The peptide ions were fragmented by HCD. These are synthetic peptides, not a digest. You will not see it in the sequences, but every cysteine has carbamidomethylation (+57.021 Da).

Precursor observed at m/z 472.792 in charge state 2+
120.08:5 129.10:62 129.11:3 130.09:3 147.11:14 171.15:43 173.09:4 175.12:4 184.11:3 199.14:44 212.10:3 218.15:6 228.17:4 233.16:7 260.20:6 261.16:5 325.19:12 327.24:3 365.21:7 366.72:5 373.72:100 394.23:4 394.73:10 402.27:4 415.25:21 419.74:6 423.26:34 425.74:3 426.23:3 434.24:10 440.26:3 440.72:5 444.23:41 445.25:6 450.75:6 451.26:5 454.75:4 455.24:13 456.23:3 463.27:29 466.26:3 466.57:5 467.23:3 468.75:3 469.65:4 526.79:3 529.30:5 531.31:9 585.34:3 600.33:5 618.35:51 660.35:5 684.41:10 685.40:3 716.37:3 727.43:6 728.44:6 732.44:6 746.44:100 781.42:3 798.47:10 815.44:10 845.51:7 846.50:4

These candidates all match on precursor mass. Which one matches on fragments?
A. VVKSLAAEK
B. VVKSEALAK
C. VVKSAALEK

B. Matching b and y ions: 10 for A, 13 for B and 10 for C.

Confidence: secure, 99%
Assignments:
y_7(2+) 373.72
y_7 746.44
y_1-H2O 129.10
y_6 618.35
b_2 199.14
a_2 171.15
y_8(2+) 423.26
y_1 147.11
b_8 798.47
y_5 531.31
y_7-NH3(2+) 365.21
y_8 845.51
b_7 727.43
y_2 218.15
y_6-H2O 600.33
y_4 402.27
int(VK) 228.17
y_1-NH3 130.09
b_3 327.24